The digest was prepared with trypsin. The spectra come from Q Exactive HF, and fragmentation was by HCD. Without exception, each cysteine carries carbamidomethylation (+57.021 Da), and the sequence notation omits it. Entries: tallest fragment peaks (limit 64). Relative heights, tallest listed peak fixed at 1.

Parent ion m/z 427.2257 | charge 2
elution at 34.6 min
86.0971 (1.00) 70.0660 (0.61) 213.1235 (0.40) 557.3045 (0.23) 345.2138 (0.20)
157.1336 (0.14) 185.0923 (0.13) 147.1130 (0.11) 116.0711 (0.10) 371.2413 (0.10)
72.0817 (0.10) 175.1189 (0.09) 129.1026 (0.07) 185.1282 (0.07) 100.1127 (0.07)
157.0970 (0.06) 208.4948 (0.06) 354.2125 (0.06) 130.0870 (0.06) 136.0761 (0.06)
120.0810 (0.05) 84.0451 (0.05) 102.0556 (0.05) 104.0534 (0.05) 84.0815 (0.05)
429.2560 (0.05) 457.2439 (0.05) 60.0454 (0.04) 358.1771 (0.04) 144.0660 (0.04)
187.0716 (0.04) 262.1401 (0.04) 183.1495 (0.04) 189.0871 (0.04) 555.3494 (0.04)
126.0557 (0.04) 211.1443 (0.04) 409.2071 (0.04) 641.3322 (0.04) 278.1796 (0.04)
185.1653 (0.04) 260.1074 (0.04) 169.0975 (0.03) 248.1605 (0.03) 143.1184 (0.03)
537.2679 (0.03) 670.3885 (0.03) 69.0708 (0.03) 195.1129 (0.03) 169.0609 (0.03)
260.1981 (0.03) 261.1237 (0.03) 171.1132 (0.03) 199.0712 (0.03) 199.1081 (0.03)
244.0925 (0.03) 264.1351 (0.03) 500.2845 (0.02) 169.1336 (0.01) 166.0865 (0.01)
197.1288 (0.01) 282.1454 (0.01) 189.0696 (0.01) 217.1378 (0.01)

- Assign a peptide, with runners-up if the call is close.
  - SPPPYVPP - fairly confident

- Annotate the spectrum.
  - y1, 116.0711
- y2, 213.1235
- b2, 185.0923
- b3, 282.1454
- b6, 641.3322
- y2-H2O, 195.1129
- y4-H2O, 457.2439
- b3-H2O, 264.1351
- a1, 60.0454
- a2, 157.0970
- internal-PPY, 358.1771
- Imm-P, 70.0660
- Imm-V, 72.0817
- Imm-Y, 136.0761